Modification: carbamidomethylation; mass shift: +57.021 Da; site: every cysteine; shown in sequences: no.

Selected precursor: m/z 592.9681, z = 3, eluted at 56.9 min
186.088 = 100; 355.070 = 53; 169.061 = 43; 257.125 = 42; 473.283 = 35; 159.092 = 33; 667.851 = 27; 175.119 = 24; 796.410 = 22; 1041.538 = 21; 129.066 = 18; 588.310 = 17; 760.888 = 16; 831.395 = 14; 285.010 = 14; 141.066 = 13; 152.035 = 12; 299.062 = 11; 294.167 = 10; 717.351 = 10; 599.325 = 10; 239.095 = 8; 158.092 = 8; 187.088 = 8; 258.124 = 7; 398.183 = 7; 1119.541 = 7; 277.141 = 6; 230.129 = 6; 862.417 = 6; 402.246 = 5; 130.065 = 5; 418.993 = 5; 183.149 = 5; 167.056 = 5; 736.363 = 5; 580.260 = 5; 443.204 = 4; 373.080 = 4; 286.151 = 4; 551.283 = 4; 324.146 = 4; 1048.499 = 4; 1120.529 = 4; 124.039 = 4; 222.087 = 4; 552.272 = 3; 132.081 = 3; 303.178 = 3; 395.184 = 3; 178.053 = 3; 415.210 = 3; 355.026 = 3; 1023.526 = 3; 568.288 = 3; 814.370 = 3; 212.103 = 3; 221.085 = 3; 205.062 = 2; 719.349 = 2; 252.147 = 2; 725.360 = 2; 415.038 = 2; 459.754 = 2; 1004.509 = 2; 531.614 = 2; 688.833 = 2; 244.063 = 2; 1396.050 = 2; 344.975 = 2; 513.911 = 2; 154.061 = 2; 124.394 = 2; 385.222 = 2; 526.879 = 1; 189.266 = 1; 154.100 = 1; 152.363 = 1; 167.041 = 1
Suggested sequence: GQAWHRPINEDAVQR, probability 0.99
Mods: none
Intensity explained: 66%
Bonds covered: 12 of 14
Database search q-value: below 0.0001
Protein: Uncharacterized protein (LtaPh_2206691, A0A640KGV0)
Stretches of unproven order: G1-Q2, P7-I8
Assigned peaks: 186.088 b_2 | 169.061 b_2-NH3 | 257.125 b_3 | 473.283 y_4 | 159.092 Imm-W | 667.851 y_11^2+ | 175.119 y_1 | 796.410 y_13^2+ | 1041.538 y_9 | 588.310 y_5 | 760.888 y_12^2+ | 831.395 y_7 | 294.167 int HR | 717.351 y_6 | 599.325 y_10^2+ | 158.092 a_2 | 258.124 int AW | 230.129 int AW-CO | 402.246 y_3 | 736.363 b_6 | 580.260 b_5 | 443.204 b_4 | 286.151 y_2-NH3 | 551.283 int AWHR | 324.146 int WH | 552.272 a_5 | 303.178 y_2 | 395.184 int AWH | 415.210 a_4 | 1023.526 y_9-H2O | 814.370 y_7-NH3 | 385.222 y_3-NH3

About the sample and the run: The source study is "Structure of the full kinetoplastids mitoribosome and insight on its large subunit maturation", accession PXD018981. Species listed for the study: Leishmania tarentolae and Trypanosoma cruzi cruzi. Protease: trypsin. Mass spectrometer used: Q Exactive.